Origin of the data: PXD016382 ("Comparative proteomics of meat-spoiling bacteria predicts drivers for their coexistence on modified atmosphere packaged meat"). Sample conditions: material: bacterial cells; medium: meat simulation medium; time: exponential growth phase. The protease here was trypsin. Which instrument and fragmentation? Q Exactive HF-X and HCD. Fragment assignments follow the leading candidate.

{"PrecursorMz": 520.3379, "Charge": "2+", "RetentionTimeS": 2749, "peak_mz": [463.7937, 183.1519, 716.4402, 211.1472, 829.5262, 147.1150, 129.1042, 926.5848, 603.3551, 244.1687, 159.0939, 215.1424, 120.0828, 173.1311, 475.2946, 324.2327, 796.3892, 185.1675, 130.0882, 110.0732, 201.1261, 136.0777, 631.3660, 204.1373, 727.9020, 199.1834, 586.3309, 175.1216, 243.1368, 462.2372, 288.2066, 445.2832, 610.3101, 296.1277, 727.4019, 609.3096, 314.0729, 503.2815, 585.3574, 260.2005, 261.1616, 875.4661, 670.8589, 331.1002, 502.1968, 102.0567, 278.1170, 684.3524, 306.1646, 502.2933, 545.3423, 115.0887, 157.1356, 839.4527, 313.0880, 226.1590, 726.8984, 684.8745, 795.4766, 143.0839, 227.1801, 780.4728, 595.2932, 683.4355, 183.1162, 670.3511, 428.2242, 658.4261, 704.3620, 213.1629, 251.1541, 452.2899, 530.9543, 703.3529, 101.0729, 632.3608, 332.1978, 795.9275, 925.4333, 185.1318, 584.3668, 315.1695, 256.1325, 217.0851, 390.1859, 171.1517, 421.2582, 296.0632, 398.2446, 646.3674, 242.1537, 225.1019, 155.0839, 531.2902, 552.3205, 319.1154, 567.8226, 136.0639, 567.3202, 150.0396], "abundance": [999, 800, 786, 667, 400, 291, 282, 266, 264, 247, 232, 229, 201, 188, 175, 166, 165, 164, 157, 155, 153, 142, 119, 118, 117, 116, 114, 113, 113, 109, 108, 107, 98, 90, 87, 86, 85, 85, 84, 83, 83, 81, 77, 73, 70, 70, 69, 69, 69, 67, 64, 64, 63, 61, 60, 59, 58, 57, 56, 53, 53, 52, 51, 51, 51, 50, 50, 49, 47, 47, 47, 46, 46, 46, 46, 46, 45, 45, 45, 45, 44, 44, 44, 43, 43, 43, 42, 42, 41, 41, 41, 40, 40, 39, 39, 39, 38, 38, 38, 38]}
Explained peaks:
y1 +K: 147.1150
y2 +L: 260.2005
y5 +GSA: 475.2946
y6 +Q: 603.3551
y7 +I: 716.4402
y8 +I: 829.5262
y9 +P: 926.5848
y9(2+): 463.7937
b2 +IP: 211.1472
b3 +I: 324.2327
b8: 780.4728
y1-18: 129.1042
y1-17: 130.0882
y6-17: 586.3309
a2: 183.1519
int AL-28: 157.1356
int AL: 185.1318
int II-28: 199.1834
int II: 227.1801
int IQ: 242.1537
int PIIQ: 452.2899
immonium Q: 101.0729
Interpretation: IPIIQGSALK (0.99)
Formula: C48H86N12O13 | Theoretical neutral mass: 1038.6437 Da | Intensity explained: 49% | Cleavages seen: 7 of 9 | Observed mass: 1038.661 Da | Cleavage: one end was not made by the enzyme | Order not shown by the fragments: G6-A8